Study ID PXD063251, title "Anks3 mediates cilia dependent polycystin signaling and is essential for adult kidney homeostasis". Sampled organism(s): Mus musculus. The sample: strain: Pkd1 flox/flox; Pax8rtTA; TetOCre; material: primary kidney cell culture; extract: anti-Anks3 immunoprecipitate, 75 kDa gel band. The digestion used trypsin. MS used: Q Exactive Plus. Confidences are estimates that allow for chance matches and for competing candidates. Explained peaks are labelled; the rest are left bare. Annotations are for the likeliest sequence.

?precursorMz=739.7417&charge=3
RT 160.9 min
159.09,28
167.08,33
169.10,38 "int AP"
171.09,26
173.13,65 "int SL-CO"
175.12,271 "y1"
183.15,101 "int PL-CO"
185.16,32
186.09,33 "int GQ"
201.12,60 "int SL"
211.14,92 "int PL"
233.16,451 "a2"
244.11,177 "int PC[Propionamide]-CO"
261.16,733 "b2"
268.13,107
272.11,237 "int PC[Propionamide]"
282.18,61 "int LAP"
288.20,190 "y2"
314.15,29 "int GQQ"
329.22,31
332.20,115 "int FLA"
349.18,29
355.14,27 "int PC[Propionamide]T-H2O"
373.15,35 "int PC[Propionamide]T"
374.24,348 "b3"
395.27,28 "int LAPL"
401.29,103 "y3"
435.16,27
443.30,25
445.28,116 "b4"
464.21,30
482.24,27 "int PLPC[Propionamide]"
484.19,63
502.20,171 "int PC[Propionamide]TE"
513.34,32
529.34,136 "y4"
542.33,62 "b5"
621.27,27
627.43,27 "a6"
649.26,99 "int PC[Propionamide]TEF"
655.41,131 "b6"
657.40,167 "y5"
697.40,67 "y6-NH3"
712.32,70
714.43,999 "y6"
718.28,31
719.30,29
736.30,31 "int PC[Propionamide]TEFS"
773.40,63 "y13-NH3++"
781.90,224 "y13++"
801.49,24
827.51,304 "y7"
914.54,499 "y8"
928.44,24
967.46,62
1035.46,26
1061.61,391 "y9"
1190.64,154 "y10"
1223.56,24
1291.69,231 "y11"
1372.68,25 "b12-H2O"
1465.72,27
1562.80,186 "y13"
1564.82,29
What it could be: {"LFLAPLPC[Propionamide]TEFSLGQQLLR": 0.75}
Observed mass: 2216.203 Da